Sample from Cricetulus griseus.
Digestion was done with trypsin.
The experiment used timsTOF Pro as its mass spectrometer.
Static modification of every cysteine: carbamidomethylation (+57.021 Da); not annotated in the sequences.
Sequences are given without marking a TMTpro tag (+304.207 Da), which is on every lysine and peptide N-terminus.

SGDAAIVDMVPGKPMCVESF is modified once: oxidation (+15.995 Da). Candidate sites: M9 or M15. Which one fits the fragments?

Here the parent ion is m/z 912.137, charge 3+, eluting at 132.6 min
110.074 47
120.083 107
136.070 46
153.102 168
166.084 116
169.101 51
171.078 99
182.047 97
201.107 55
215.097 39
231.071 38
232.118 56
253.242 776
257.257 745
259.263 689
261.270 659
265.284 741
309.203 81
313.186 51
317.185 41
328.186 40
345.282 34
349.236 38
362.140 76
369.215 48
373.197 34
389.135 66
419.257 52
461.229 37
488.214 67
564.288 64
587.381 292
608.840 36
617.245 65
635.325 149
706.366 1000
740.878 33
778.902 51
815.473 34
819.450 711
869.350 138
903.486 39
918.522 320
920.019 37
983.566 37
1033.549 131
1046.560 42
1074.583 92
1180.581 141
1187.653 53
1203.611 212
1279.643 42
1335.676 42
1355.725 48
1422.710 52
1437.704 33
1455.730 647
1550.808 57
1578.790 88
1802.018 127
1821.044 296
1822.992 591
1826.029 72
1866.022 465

Compatible with b9 at 1180.581, y10 at 1455.730 and b13 at 1866.022: M9. Not compatible: M15. Modification site M9, peptide SGDAAIVDM(+15.99)VPGKPMCVESF.

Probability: 0.90
Fragment annotation: 166.08 (y1 +F); 869.35 (y7); 1455.73 (y10 +PGK); 564.29 (b3 +SGD); 635.33 (b4 +A); 706.37 (b5 +A); 819.45 (b6 +I); 918.52 (b7 +V); 1033.55 (b8 +D); 1180.58 (b9 +M(+15.99)); 1279.64 (b10 +V); 1866.02 (b13 +PGK); 1437.70 (y10-H2O); 1802.02 (b13-CH4SO); 328.19 (IVD internal); 587.38 (PGK internal); 815.47 (PGKPM internal); 120.08 (F immonium)